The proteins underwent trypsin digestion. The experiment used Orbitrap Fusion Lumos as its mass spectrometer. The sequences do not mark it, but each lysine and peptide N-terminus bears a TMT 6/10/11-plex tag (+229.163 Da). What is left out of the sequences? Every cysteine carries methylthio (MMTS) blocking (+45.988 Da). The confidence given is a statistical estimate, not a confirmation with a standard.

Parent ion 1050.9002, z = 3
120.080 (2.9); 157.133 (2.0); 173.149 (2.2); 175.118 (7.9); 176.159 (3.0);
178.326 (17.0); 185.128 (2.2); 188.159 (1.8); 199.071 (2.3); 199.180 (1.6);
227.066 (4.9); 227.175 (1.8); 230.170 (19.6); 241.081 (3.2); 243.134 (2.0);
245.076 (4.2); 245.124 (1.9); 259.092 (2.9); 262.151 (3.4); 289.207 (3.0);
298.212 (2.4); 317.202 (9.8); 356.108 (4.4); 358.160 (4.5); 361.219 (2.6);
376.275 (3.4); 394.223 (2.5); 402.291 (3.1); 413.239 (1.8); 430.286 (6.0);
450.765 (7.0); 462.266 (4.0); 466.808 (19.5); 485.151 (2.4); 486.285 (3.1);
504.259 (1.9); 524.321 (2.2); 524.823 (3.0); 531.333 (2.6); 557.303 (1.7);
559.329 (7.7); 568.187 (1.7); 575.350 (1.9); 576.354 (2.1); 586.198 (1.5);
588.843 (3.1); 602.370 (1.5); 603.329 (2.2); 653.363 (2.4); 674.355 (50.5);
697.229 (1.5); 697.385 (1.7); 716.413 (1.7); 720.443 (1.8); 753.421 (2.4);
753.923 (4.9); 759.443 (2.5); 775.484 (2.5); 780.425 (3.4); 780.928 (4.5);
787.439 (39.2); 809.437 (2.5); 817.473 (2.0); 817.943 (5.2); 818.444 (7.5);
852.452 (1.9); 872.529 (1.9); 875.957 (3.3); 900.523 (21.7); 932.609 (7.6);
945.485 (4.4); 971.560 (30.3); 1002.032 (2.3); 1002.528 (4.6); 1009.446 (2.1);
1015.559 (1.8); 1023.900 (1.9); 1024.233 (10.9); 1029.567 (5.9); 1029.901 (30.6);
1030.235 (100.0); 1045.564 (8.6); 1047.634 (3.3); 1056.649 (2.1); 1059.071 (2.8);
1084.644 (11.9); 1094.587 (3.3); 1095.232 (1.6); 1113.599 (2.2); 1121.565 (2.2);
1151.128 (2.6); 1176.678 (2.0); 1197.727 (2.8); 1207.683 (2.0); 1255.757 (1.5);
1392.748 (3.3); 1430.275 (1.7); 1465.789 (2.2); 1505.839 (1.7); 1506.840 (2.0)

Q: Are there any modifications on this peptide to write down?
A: Yes (deamidation on Q3 and oxidation on M11).

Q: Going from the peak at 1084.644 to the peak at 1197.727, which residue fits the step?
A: The peaks are 113.083 apart, matching leucine or isoleucine (L/I) with residue mass 113.084.

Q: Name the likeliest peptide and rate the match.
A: SLQ(deam)DIIAILGM(ox)DELSEEDKLTVSR (firm)

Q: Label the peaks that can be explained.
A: 674.355: b(4), 787.439: b(5), 971.560: b(7), 900.523: b(6), 230.170: cleaved tag, 466.808: y(6)^2+, 1084.644: b(8), 317.202: b(1), 175.118: y(1), 559.329: b(3), 932.609: y(6), 818.444: y(12)^2+ isotope, 430.286: b(2), 1029.567: precursor-64^3+, 817.943: y(12)^2+, 358.160: int. LQ(deam)D, 245.076: int. Q(deam)D, 462.266: y(4), 262.151: y(2), 1392.748: y(10), 1047.634: y(7), 241.081: int. EE-18, 588.843: y(8)^2+, 402.291: a(2), 289.207: a(1), 259.092: int. EE, 1197.727: b(9), 531.333: a(3), 361.219: y(3), 759.443: a(5), 753.421: y(11)^2+, 653.363: y(9)^2+, 298.212: int. IIA, 524.321: y(7)^2+, 185.128: int. IA, 1056.649: a(8), 1176.678: y(8), 157.133: int. IA-28, 243.134: int. LQ(deam), 1506.840: y(11) isotope, 872.529: a(6), 245.124: y(2)-17, 575.350: y(5), 413.239: int. DIIA, 227.175: int. II, 1505.839: y(11), 199.180: int. II-28

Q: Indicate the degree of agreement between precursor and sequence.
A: The theoretical value, m/z 1050.9000, yields a relative error of +0.1 ppm.

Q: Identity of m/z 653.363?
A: At m/z 653.363 the ion is y(9)^2+, which denotes the last 9 residues (EEDKLTVSR), charge 2+.